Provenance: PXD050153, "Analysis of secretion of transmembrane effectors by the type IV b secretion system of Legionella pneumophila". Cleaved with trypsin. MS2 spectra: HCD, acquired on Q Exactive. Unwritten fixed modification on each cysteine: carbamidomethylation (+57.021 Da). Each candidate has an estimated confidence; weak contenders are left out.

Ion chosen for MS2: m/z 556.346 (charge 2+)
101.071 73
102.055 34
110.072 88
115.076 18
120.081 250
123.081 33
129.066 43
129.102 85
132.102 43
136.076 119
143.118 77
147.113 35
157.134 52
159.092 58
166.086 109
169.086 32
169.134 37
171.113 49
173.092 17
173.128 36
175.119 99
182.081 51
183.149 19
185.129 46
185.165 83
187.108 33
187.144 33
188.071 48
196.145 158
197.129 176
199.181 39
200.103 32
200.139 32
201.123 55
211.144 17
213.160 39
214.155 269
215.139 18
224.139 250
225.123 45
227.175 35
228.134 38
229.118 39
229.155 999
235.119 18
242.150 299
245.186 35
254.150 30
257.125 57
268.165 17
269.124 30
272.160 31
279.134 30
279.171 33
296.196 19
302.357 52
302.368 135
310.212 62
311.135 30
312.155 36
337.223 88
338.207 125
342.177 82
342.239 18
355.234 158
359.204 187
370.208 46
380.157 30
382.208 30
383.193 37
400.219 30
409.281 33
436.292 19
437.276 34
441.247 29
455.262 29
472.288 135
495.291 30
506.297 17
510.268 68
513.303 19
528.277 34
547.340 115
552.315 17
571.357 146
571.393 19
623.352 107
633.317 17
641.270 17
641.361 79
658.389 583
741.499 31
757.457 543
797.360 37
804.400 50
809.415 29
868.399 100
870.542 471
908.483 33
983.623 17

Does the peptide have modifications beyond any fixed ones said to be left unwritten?
None to report.

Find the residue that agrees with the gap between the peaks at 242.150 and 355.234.
The spacing comes out at 113.084. That corresponds to leucine or isoleucine (L/I), residue mass 113.084.

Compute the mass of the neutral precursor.
The expression (m/z − 1.00728) × 2 evaluates to 1110.677 Da.

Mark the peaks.
175.119 is y1 +R, 359.204 is y3 +PS, 472.288 is y4 +L, 571.357 is y5 +V, 658.389 is y6 +S, 757.457 is y7 +V, 870.542 is y8 +I, 983.623 is y9 +L, 242.150 is b2 +QL, 355.234 is b3 +I, 342.177 is y3-NH3, 455.262 is y4-NH3, 641.361 is y6-NH3, 224.139 is b2-H2O, 225.123 is b2-NH3, 337.223 is b3-H2O, 338.207 is b3-NH3, 436.292 is b4-H2O, 437.276 is b4-NH3, 101.071 is a1, 214.155 is a2, 547.340 is precursor-H2O++, 183.149 is int. LP-CO, 185.165 is int. IV-CO, 187.108 is int. VS, 199.181 is int. LI-CO, 211.144 is int. LP, 213.160 is int. IV, 227.175 is int. LI, 310.212 is int. VLP

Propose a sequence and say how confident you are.
QLIVSVLPSR [0.99]